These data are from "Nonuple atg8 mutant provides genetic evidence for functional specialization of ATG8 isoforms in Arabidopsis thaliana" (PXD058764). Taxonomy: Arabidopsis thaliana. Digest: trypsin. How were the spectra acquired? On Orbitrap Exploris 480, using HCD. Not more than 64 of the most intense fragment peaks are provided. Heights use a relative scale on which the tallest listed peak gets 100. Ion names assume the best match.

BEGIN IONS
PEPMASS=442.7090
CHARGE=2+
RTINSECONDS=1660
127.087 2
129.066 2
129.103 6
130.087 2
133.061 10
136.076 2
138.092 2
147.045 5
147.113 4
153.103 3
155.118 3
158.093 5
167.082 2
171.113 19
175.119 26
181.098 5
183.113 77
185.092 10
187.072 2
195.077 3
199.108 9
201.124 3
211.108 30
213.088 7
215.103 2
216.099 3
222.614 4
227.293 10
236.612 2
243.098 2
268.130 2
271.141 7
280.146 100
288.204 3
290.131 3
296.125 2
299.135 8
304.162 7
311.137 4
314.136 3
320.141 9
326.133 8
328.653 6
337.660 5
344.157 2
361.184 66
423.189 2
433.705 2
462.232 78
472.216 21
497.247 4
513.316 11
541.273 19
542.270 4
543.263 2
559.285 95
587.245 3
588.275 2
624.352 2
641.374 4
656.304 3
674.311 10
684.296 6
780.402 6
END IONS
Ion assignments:
175.119 → y1
304.162 → y2
361.184 → y3
462.232 → y4
559.285 → y5
280.146 → y5++
674.311 → y6
337.660 → y6++
211.108 → b2
326.133 → b3
423.189 → b4
158.093 → y1-NH3
344.157 → y3-NH3
222.614 → y4-H2O++
541.273 → y5-H2O
271.141 → y5-H2O++
656.304 → y6-H2O
328.653 → y6-H2O++
183.113 → a2
433.705 → parent-H2O++
171.113 → internal-PT-CO
181.098 → internal-PT-H2O
185.092 → internal-DP-CO
187.072 → internal-GE
199.108 → internal-PT
213.088 → internal-DP
215.103 → internal-VD
296.125 → internal-DPT-H2O
314.136 → internal-DPT
Matches:
- [-18.0106]-EVDPTGER | fair
Observed mass: 883.403 Da